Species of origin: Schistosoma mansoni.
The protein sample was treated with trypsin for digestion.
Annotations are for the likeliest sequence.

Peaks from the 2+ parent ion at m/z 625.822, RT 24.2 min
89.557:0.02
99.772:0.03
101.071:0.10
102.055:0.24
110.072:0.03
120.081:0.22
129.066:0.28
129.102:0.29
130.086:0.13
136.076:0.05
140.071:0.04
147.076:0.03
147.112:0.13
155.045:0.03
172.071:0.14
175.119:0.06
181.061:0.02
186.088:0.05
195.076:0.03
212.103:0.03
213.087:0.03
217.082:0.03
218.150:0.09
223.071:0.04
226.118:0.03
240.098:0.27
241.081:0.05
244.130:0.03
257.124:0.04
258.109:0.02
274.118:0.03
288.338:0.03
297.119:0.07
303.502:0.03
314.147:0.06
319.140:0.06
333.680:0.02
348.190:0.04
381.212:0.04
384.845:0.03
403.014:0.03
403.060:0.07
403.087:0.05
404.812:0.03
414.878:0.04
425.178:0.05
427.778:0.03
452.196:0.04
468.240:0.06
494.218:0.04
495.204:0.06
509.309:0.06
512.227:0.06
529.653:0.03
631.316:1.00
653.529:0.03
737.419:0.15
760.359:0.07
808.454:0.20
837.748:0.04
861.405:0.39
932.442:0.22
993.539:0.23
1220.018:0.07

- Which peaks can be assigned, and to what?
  [(101.071, "immonium Q"), (102.055, "a1"), (129.102, "y1-H2O"), (130.086, "y1-NH3"), (136.076, "immonium Y"), (147.112, "y1"), (218.150, "y2"), (240.098, "b2-H2O"), (241.081, "b2-NH3"), (257.124, "int GQA"), (258.109, "b2"), (297.119, "b3-H2O"), (314.147, "int QGQ"), (381.212, "y3"), (425.178, "b4-H2O"), (509.309, "y4"), (737.419, "y6"), (808.454, "y7"), (993.539, "y9")]

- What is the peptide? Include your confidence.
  {"EQGQALDKYAK": "99%"}
Likely also present: GNFATEPGQSSR, charge 2, m/z 625.79; its peaks: b2 172.071, y1 175.119, b3 319.140, y6 631.316, y7 760.359, y8 861.405, y9 932.442